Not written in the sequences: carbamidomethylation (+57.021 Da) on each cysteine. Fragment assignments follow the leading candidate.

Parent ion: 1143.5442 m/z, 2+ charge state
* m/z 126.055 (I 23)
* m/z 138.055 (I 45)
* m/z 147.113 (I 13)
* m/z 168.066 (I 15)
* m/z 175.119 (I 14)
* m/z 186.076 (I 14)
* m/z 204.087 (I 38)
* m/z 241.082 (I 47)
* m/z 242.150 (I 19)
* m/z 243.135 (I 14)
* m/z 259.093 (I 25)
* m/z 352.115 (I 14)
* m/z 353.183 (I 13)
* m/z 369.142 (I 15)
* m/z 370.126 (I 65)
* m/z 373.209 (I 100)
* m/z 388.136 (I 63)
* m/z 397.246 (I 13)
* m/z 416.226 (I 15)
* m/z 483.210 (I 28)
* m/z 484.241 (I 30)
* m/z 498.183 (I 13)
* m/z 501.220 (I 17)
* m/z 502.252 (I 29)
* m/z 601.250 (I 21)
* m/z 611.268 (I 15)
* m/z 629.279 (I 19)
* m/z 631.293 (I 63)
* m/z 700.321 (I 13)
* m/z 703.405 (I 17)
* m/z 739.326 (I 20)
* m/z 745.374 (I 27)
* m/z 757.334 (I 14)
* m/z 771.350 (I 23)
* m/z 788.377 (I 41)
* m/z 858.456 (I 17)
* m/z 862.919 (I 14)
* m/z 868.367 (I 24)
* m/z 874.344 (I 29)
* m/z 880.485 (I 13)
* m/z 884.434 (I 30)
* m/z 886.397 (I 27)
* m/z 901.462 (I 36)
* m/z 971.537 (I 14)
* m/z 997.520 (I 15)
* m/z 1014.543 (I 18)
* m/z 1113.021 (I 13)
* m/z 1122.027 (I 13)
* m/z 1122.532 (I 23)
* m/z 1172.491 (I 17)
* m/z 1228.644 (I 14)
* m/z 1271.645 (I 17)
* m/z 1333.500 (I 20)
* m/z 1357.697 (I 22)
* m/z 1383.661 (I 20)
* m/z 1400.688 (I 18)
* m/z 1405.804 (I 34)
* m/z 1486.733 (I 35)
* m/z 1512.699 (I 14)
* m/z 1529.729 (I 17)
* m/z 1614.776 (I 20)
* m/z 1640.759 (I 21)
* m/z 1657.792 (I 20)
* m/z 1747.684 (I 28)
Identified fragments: 147.11 (y1 +K); 373.21 (y3 +PE); 502.25 (y4 +E); 631.29 (y5 +E); 788.38 (y6 +R(+0.98)); 901.46 (y7 +L); 1014.54 (y8 +L); 1271.65 (y10 +EQ); 1400.69 (y11 +E); 1529.73 (y12 +E); 1657.79 (y13 +Q); 259.09 (b2 +EE); 388.14 (b3 +E); 501.22 (b4 +L); 629.28 (b5 +Q); 757.33 (b6 +Q); 484.24 (y4-H2O); 771.35 (y6-NH3); 884.43 (y7-NH3); 997.52 (y8-NH3); 1383.66 (y11-NH3); 1512.70 (y12-NH3); 1640.76 (y13-NH3); 241.08 (b2-H2O); 370.13 (b3-H2O); 483.21 (b4-H2O); 611.27 (b5-H2O); 739.33 (b6-H2O); 868.37 (b7-H2O); 242.15 (int. LQ); 243.14 (int. EL)
Proposed peptide: EEELQQEEEQLLR(+0.98)EEPEK
How sure: 0.90
Modified residues: citrullination on R13 | Monoisotopic mass: 2285.0547 Da | Precursor mass error: +8.4 ppm | Backbone bonds with an ion: 14 of 17 | From protein: Trichohyalin (TCHH, Q07283) | Protein positions: 1083-1100 | Taxon: Homo sapiens | Measured neutral mass: 2285.074 Da | Residues whose order the peaks leave open: E9-Q10, P16-E17

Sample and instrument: The biological material was derived from Homo sapiens. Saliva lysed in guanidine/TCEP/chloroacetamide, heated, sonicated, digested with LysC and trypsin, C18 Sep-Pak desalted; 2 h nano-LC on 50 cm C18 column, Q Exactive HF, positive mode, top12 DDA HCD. Recorded for this sample: material: stimulated saliva; extract: LysC and trypsin digest; method: nano-LC C18 reversed phase, Q Exactive HF, top12 DDA HCD. Protease: trypsin. Tandem mass spectra were obtained by HCD.